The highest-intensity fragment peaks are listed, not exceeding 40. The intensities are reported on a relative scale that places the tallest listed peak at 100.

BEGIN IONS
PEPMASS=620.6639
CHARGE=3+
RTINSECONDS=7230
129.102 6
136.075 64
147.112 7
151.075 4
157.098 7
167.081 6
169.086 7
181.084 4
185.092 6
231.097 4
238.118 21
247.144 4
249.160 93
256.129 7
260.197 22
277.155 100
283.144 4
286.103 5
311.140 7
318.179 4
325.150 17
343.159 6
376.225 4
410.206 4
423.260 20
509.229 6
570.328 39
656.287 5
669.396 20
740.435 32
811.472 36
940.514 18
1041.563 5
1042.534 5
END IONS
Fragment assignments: 147.112 -> y1 +K; 260.197 -> y2 +L; 423.260 -> y3 +Y; 570.328 -> y4 +F; 669.396 -> y5 +V; 740.435 -> y6 +A; 811.472 -> y7 +A; 940.514 -> y8 +E; 1041.563 -> y9 +T; 277.155 -> b2 +YL; 376.225 -> b3 +V; 129.102 -> y1-H2O; 249.160 -> a2; 157.098 -> PS-CO internal; 167.081 -> PS-H2O internal; 185.092 -> PS internal; 231.097 -> TE internal; 238.118 -> PSA-H2O internal; 247.144 -> VF internal; 256.129 -> PSA internal; 283.144 -> FY-CO internal; 311.140 -> FY internal; 318.179 -> AVF internal; 343.159 -> PSAS internal; 410.206 -> VFY internal; 136.075 -> imm. Y
Leading candidate: YLVPSASTTEAAVFYLK
Probability correct: 99%
Other possibilities: none found
Modifications: none
Calculated mass: 1858.9717 Da
Error: -1.0 ppm
Intensity explained: 91%
Bonds covered: 11 of 16
Protein match: 14-3-3-like protein (erb14, Q7X7A7)
Neutral mass: 1858.970 Da
Order taken from the database: Y1-L2, P4-T8

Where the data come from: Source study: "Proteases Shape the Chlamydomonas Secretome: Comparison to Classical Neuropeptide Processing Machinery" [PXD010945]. Species sampled: Chlamydomonas reinhardtii. Sample details: material: soluble secretome of mating gametes; extract: SDS-PAGE gel slice, tryptic digest. Enzymatic digestion was performed using trypsin. Instrument used: Orbitrap Fusion.